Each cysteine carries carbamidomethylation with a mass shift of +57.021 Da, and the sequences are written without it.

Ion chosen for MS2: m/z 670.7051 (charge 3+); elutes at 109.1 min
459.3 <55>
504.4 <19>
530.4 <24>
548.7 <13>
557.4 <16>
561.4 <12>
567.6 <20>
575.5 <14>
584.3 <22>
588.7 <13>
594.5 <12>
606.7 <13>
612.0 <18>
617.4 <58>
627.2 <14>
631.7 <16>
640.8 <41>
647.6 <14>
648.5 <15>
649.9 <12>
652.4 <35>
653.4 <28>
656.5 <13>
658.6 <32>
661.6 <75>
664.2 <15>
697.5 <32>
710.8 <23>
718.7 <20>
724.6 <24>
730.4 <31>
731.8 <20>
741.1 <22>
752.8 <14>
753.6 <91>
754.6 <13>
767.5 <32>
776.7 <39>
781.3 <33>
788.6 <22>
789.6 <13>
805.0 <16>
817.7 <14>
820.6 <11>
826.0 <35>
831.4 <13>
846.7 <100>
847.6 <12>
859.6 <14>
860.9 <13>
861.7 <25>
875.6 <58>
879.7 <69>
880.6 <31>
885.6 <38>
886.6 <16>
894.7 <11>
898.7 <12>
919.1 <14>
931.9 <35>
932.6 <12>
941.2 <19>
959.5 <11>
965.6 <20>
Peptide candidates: {"FIVTLCHGPAALLSAGINR": "50%", "FIVTLCHGPAALLSAGLNR": "50%"}
The sequence fits with Ile and with Leu.
Precursor neutral mass: 2009.093 Da
Annotation (top candidate): y6 at 617.4, y17++ at 875.6, y4 at 459.3, b12++ at 640.8, b15++ at 776.7, y16++ at 826.0, y18++ at 931.9, b13++ at 697.5, y7 at 730.4, b17++ at 861.7, y5 at 530.4, b11++ or y17+++ at 584.3, b14++ at 741.1, b16++ at 805.0, b10++ at 548.7

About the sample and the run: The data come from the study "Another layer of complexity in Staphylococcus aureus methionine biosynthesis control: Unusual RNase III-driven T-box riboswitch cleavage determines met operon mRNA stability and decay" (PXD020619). Taxon: Staphylococcus aureus subsp. aureus str. Newman. Sample conditions: strain: Newman; material: cells; medium: chemically defined medium without methionine; treatment: methionine addition after methionine deprivation; dose: 10 mM methionine; time: 240 min after methionine addition; method: Orbitrap Elite, label-free. Digestion was done with trypsin. MS/MS fragmentation: CID. Fragment m/z values are accurate only to about 0.5.